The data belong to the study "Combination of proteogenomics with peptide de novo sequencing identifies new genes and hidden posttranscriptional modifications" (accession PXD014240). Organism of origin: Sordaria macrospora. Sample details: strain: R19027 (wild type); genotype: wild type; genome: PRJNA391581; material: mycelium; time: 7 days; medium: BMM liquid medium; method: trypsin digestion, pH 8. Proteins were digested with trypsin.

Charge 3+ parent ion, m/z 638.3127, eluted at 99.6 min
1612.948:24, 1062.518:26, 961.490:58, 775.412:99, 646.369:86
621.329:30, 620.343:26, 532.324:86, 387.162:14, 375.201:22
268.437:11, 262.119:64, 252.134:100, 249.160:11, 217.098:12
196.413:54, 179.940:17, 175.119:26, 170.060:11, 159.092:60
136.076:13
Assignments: 175.119 (y1), 532.324 (y4), 646.369 (y5), 775.412 (y6), 961.490 (y7), 262.119 (b2), 375.201 (b3), 136.076 (Y immonium), 159.092 (W immonium)
Assignment: FNLYDPTTWENPFIR 0.99
Calculated mass: 1911.9155 Da
Share of listed intensity explained: 60%
From protein: Uncharacterized protein (SMACR_05172, A0A8S8ZQX4)
Organism: Sordaria macrospora